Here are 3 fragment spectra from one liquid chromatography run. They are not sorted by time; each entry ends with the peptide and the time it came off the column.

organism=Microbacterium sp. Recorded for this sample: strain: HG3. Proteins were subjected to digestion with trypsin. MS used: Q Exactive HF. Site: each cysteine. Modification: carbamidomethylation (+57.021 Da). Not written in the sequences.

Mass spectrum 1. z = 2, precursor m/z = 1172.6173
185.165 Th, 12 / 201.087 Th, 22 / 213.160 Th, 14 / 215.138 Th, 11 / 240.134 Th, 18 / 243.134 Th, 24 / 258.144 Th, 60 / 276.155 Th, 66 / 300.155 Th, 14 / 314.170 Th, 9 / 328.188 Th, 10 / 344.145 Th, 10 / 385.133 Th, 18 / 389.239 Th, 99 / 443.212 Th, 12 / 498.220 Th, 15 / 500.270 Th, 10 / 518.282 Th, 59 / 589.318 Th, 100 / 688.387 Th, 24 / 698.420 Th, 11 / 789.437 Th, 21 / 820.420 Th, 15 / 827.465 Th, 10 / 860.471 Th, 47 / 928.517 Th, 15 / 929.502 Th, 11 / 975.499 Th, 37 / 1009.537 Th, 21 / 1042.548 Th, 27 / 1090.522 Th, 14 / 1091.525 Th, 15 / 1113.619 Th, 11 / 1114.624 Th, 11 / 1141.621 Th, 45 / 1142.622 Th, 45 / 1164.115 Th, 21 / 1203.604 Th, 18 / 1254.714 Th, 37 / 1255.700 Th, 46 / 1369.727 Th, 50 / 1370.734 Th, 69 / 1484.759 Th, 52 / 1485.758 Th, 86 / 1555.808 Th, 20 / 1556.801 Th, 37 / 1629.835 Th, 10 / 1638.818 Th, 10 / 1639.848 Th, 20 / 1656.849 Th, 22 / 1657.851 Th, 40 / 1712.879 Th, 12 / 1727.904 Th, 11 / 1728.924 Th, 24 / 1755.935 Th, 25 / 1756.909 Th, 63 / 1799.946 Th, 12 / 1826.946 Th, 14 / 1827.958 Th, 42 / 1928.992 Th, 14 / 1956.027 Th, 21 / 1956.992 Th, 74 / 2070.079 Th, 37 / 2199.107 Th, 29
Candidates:
1. VLDTLRETNVLDDATVAELEK (prob. 98%)
Fragment annotation: 276.155 is y2 | 389.239 is y3 | 518.282 is y4 | 589.318 is y5 | 688.387 is y6 | 789.437 is y7 | 860.471 is y8 | 975.499 is y9 | 1090.522 is y10 | 1203.604 is y11 | 213.160 is b2 | 328.188 is b3 | 698.420 is b6 | 827.465 is b7 | 928.517 is b8 | 1042.548 is b9 | 1141.621 is b10 | 1254.714 is b11 | 1369.727 is b12 | 1484.759 is b13 | 1555.808 is b14 | 1656.849 is b15 | 1755.935 is b16 | 1826.946 is b17 | 1956.027 is b18 | 258.144 is y2-18 | 500.270 is y4-18 | 1638.818 is b15-18 | 820.420 is b15-17(2+) | 185.165 is a2 | 1113.619 is a10 | 1164.115 is precursor-17(2+) | 201.087 is int. AE | 215.138 is int. TL | 243.134 is int. EL | 300.155 is int. VAE | 314.170 is int. AEL | 344.145 is int. LDD | 443.212 is int. VLDD | 1091.525 is y10 13C | 1114.624 is a10 13C | 1142.622 is b10 13C | 1370.734 is b12 13C | 1485.758 is b13 13C | 1556.801 is b14 13C | 1657.851 is b15 13C
Eluted at 82.3 min

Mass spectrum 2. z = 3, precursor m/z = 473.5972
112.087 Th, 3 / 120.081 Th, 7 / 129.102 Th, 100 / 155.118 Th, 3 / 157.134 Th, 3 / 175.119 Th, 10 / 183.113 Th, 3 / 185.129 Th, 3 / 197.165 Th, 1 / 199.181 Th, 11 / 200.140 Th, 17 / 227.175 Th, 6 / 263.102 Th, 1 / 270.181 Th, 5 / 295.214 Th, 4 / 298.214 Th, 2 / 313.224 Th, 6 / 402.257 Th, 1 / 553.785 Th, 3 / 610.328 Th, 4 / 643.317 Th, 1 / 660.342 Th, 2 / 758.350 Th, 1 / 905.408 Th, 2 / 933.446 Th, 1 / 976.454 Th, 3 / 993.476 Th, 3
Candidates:
1. AKIIAFDEEARR (prob. 99%)
Fragment annotation: 175.119 is y1 | 402.257 is y3 | 660.342 is y5 | 993.476 is y8 | 553.785 is y9(2+) | 610.328 is y10(2+) | 200.140 is b2 | 313.224 is b3 | 643.317 is y5-17 | 758.350 is y6-17 | 905.408 is y7-17 | 976.454 is y8-17 | 183.113 is b2-17 | 295.214 is b3-18 | 298.214 is int. IIA | 112.087 is R-17 immonium | 120.081 is F immonium
Eluted at 23.2 min

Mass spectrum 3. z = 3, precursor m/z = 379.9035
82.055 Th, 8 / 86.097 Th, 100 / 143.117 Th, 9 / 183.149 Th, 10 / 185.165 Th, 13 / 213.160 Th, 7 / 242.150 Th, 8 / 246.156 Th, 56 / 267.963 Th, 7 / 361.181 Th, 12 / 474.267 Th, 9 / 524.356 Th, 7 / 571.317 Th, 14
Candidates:
1. IVALGLPIDAR (prob. 99%)
Fragment annotation: 246.156 is y2 | 361.181 is y3 | 474.267 is y4 | 571.317 is y5 | 213.160 is b2 | 185.165 is a2 | 242.150 is int. ALG | 86.097 is L/I immonium
Eluted at 77.0 min